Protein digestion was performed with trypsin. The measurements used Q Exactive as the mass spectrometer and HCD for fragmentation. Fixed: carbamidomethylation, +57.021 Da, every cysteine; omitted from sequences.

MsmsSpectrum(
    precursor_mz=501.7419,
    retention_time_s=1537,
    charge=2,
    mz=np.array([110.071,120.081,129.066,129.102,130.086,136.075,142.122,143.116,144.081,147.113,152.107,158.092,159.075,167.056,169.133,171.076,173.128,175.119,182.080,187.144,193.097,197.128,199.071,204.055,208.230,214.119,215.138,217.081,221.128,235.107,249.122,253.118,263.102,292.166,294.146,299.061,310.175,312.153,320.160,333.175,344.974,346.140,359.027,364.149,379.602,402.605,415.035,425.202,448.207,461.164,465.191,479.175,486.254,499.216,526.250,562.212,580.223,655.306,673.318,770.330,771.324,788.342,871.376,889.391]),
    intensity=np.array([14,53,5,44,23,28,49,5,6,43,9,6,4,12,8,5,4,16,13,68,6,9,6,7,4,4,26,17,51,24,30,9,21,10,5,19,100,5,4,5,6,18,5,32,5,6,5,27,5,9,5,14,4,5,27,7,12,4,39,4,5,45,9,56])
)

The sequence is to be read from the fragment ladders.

The 2+ precursor ion, m/z 501.7419, has neutral mass 1001.469 Da.

y series from the C-terminal end, starting value H2O + H+ (19.018):
y1 147.113: +128.095 = K
y2 310.175: +163.062 = Y
y3 425.202: +115.027 = D
y4 526.250: +101.048 = T
y5 673.318: +147.068 = F
y6 788.342: +115.024 = D
y7 889.391: +101.049 = T
Mass difference, last y ion to MH+: 113.09 = L/I

The peptide assignment is ITDFTDYK, for which the calculated mass is 1001.471 Da. These steps cannot tell L from I.

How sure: almost certain
Peaks accounted for: y2 = 310.175; a2 = 187.144; y7 = 889.391; Imm-F = 120.081; int. FT-CO = 221.128; y6 = 788.342; y1-H2O = 129.102; y1 = 147.113; y5 = 673.318; int. TDF = 364.149; int. FT = 249.122; Imm-Y = 136.075; y3 = 425.202; y4 = 526.250; b2 = 215.138; int. DF-CO = 235.107; y1-NH3 = 130.086; int. DF = 263.102; int. TDF-H2O = 346.140; int. TD = 217.081; int. DFTD = 479.175; y2-H2O = 292.166; b2-H2O = 197.128; y7-H2O = 871.376; int. TD-H2O = 199.071; b3-H2O = 312.153; y6-NH3 = 771.324; y5-H2O = 655.306; y6-H2O = 770.330